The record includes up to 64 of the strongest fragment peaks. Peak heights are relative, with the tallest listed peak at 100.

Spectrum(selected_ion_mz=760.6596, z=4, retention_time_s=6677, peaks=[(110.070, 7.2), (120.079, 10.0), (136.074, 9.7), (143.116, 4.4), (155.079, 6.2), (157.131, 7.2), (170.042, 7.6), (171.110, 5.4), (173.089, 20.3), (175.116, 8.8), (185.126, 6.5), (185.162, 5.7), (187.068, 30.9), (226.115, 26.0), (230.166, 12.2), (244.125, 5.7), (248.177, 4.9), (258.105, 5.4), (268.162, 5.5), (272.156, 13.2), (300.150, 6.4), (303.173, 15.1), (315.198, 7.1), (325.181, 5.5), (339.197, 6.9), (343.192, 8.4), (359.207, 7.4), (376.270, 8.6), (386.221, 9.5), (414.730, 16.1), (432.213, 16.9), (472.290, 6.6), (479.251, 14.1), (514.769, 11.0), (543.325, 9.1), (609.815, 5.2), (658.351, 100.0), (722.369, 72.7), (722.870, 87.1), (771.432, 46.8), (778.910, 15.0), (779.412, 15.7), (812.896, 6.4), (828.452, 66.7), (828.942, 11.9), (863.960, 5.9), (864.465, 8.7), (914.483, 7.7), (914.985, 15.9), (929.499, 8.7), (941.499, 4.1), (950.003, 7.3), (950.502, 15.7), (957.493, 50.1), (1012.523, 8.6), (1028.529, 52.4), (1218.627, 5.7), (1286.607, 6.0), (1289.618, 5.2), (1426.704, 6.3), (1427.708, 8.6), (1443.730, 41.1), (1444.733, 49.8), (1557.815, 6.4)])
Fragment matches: 175.116: y1 +R, 303.173: y2 +Q, 432.213: y3 +E, 1218.627: y7, 609.815: y7++, 1443.730: y9 +PQ, 722.369: y9++, 778.910: y10++ +I, 863.960: y12++ +AV, 914.483: y13++ +T, 950.003: y14++ +A, 359.207: b1 +[+229.1629]-E, 472.290: b2 +I, 543.325: b3 +A, 658.351: b4 +D, 771.432: b5 +L, 828.452: b6 +G, 957.493: b7 +E, 1028.529: b8 +A, 1426.704: y9-NH3, 929.499: a7, 143.116: int. LG-CO, 155.079: int. AT-H2O, 157.131: int. IA-CO, 171.110: int. LG, 173.089: int. AT, 185.126: int. IA, 187.068: int. AD, 226.115: int. PQ, 244.125: int. ATA, 258.105: int. EQ, 272.156: int. TAV, 300.150: int. IAD, 339.197: int. IPQ, 343.192: int. ATAV, 1012.523: int. PQWQK[+229.1629]D, 230.166: tag ion, 722.870: y9++ iso1, 779.412: y10++ iso1, 864.465: y12++ iso1, 914.985: y13++ iso1, 950.502: y14++ iso1, 1427.708: y9-NH3 iso1, 1444.733: y9 iso1
Potential peptides:
1) [+229.1629]-EIADLGEALATAVIPQWQK[+229.1629]DEQR (very strong, 99%)
Mods: a TMT 6/10/11-plex tag on the N-terminus and a TMT 6/10/11-plex tag on K19 | Error: -11.5 ppm | Intensity explained: 85% | Bond coverage: 17 of 22 | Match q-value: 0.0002 | Protein: Alanine--tRNA ligase, cytoplasmic (Aars1, Q8BGQ7) | Position in protein: 794-816 | Residues the ladder does not order: A12-V13, P15-Q16, W17-D20

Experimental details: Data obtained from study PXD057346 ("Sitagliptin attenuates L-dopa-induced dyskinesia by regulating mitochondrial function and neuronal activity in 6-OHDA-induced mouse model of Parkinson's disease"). The biological source of the sample is Mus musculus. Experimental condition: run type: fraction series; material: striatum; mixed conditions: vehicle + L-dopa and sitagliptin + L-dopa; fraction: fraction 11. Proteins were proteolysed with trypsin. Instrument = Orbitrap Exploris 240; fragmentation = HCD.